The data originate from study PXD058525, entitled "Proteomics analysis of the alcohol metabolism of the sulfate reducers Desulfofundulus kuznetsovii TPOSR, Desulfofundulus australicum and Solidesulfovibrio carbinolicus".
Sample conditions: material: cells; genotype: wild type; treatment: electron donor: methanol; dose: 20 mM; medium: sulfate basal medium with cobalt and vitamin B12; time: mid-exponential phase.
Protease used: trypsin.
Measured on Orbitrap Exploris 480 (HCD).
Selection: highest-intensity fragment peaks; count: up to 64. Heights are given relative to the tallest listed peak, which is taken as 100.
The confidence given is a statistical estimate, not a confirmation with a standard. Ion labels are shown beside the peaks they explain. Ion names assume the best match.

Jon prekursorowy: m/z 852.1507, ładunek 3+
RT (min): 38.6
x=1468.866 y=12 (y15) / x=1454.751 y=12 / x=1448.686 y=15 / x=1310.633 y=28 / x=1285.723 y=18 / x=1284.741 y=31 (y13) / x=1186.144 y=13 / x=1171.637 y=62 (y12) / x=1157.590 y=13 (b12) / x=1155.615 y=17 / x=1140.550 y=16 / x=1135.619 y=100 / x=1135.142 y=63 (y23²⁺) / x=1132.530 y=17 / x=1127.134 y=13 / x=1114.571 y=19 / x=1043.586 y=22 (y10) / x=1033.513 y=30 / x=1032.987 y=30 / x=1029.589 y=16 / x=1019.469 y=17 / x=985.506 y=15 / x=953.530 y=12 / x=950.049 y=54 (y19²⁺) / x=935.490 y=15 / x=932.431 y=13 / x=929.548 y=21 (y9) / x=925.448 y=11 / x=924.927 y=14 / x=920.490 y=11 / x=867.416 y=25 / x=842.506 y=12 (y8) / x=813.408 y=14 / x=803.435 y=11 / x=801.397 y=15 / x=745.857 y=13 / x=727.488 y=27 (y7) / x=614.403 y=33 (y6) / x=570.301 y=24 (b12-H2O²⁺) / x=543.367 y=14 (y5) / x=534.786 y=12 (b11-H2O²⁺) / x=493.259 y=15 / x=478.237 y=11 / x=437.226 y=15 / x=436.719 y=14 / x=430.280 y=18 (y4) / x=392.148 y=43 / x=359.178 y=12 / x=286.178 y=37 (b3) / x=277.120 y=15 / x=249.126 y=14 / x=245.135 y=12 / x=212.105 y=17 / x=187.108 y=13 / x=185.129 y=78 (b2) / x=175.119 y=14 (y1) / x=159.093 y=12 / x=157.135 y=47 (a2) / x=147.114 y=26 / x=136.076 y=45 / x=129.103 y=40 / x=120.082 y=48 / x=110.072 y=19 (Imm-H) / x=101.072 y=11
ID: ALTPDGTPPHVAILGANSDIALALAR
Confidence in the match: high, 90%
Modified residues: none
Chemical formula: C113H188N32O35
Monoisotopic mass: 2553.3915 Da
Neutral mass: 2553.430 Da
Order not fixed by the main ion series: A1-L2, P4-T7, P8-V11, G15-A16, A23-A25